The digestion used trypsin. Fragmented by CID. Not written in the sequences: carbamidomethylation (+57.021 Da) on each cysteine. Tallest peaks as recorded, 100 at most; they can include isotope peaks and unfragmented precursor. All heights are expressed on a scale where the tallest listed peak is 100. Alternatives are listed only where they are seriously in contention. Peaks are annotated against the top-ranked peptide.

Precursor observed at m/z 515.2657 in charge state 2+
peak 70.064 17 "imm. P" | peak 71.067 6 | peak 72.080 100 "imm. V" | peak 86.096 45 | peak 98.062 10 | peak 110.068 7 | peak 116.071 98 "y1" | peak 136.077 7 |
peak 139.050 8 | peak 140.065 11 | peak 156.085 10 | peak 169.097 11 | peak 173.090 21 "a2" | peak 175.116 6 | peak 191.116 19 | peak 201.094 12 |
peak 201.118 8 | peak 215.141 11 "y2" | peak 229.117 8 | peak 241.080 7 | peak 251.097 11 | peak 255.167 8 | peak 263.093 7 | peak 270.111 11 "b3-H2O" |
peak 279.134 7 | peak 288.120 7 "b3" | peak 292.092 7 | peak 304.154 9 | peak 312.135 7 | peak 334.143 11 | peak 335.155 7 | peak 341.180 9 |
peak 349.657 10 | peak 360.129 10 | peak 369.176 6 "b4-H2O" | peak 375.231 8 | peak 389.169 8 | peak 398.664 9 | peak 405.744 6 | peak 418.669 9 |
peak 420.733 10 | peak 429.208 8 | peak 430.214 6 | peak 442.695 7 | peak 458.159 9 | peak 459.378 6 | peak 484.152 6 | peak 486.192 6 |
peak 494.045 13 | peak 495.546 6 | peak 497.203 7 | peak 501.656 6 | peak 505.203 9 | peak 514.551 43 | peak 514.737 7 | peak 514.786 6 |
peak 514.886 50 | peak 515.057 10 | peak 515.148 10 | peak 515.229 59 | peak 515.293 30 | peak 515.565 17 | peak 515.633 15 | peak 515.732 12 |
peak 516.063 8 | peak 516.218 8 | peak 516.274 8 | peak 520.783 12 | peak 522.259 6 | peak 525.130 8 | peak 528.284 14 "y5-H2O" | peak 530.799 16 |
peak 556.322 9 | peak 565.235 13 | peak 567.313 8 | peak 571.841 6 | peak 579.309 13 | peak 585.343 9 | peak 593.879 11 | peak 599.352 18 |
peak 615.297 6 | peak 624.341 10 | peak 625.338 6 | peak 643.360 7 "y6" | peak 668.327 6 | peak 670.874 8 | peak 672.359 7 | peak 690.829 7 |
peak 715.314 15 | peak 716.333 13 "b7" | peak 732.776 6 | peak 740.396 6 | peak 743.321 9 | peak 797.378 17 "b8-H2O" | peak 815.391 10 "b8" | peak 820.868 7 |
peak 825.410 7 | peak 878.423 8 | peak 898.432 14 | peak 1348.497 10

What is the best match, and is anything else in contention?
AESVPMTVVP
Confidence: 98%

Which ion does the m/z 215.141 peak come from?
m/z 215.141 corresponds to y2, i.e. the last 2 residues (VP), charge 1+.

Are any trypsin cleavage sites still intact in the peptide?
Missed cleavages: none.

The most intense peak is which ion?
m/z: 72.080 | Ion: imm. V | Description: the immonium ion of valine

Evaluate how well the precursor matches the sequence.
The theoretical value, m/z 515.2679, yields a relative error of -4.3 ppm.